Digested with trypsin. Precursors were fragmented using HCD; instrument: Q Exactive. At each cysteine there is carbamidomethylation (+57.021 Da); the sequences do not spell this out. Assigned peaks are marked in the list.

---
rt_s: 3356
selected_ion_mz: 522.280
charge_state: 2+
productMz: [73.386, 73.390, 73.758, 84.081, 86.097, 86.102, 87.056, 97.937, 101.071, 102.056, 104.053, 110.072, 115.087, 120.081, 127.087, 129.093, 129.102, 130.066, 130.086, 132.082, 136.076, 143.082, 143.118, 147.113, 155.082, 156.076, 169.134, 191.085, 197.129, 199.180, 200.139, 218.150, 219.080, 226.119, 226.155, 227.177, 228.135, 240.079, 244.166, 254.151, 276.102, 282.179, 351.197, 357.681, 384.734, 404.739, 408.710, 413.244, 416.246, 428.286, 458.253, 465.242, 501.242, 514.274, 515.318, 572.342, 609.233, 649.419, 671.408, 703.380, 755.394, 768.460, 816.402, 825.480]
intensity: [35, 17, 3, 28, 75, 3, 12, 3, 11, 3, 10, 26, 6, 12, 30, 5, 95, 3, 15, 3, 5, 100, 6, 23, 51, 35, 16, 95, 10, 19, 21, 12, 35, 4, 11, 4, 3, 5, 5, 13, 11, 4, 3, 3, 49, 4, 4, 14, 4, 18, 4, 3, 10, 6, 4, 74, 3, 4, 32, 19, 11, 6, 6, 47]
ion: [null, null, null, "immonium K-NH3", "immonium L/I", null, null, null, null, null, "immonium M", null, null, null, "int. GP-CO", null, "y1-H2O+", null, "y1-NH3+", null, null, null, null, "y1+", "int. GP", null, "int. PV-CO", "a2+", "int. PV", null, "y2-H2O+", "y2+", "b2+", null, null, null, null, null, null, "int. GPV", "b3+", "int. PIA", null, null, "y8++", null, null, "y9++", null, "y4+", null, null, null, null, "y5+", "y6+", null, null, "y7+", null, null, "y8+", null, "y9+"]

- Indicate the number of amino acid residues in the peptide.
  11 amino acid residues.

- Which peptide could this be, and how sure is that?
  SMGPVGSPIAK
Probability: 99%

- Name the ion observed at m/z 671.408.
  The peak at m/z 671.408 is assigned to y7+, which represents the last 7 residues (VGSPIAK), charge 1+.

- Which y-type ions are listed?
  y1, y2, y4, y5, y6, y7, y8 and y9.

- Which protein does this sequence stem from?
  phosphoenolpyruvate carboxykinase (GTP) (NEMVEDRAFT_v1g103590, A7S418), residues 142 to 152.